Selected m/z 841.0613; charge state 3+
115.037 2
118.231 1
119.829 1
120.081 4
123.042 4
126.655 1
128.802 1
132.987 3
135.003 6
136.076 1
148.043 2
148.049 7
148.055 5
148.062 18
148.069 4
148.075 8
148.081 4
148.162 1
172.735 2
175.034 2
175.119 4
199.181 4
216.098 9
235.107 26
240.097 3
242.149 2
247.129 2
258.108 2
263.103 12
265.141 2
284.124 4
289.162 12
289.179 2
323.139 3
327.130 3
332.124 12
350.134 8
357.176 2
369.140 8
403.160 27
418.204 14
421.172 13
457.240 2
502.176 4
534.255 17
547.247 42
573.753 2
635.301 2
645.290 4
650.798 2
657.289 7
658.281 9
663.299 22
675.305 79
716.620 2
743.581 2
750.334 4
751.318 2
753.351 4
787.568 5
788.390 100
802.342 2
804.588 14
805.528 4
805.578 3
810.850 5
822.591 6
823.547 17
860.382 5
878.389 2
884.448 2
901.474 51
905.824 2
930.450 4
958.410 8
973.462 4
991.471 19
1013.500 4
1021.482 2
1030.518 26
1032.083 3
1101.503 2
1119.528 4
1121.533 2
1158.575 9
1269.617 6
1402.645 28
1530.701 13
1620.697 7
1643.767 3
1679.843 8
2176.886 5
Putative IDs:
- DFSALESQLQDT[Formyl]QELLQEENR (90%)
Mods: formylation on T12; Monoisotopic mass: 2520.1616 Da; Share of listed intensity explained: 74%; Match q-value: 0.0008; Order not shown by the fragments: D1-F2, D11-T12
Annotation: y6+ 788.390, y5+ 675.305, y7+ 901.474, y4+ 547.247, y11+ 1402.645, b4-H2O+ 403.160, y8+ 1030.518, a2+ 235.107, b6+ 663.299, b9+ 991.471, b5+ 534.255, y3+ 418.204, y12+ 1530.701, b4+ 421.172, y2+ 289.162, b2+ 263.103, b3-H2O+ 332.124, internal SQ 216.098, y9+ 1158.575, y5-NH3+ 658.281, b3+ 350.134, y5-H2O+ 657.289, b14+ 1620.697, y10-H2O+ 1269.617, b8-H2O+ 860.382, b9-H2O+ 973.462, b10+ 1119.528, F immonium 120.081, y1+ 175.119, b6-H2O+ 645.290, internal DT[Formyl]QE 502.176, b7+ 750.334, internal T[Formyl]Q-H2O 240.097, internal T[Formyl]Q 258.108, internal QL 242.149, b8+ 878.389, y19-NH3++ 1121.533, y10-H2O++ 635.301, y7-NH3+ 884.448, internal SQLQ 457.240, internal LQD 357.176

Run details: This one is from Mus musculus. Experimental condition: material: CD4+ effector T cells; extract: Strep-Tactin affinity purification of PD-1 complexes. Protein cleavage by trypsin. Instrument of acquisition: Orbitrap Fusion Lumos. Note that fragments of known charge are reported as if singly charged.